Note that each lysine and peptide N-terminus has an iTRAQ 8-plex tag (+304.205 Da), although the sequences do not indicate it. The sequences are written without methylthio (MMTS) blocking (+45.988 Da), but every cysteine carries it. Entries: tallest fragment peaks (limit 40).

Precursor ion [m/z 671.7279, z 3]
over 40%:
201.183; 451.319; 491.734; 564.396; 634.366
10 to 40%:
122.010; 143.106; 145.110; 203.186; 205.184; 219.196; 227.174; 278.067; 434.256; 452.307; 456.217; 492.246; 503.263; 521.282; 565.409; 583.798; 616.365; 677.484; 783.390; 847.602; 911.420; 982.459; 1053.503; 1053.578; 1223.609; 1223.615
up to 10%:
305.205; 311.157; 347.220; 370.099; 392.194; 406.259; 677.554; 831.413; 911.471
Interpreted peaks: y(1) 451.32; y(2) 564.40; b(3) 634.37; y(3) 677.48; y(5) 847.60; b(2) 521.28; b(6) 982.46; b(1) 434.26; b(3)-H2O 616.37; b(5) 911.42; b(7) 1053.50; internal LI 227.17; b(9) 1223.61; a(1) 406.26
Proposed sequence: ESLCQAALGLILK - 99%
Mods: only the fixed ones; Formula: C75[13C]14H157N21[15N]2O24S2; Explained intensity: 51%; Backbone bonds with an ion: 11 of 12

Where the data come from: The material is from Homo sapiens. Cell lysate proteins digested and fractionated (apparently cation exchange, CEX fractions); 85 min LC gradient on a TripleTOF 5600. Sample conditions: strain: Calu-3; material: cells. The proteins had been digested by trypsin. Note that the instrument was TripleTOF 5600.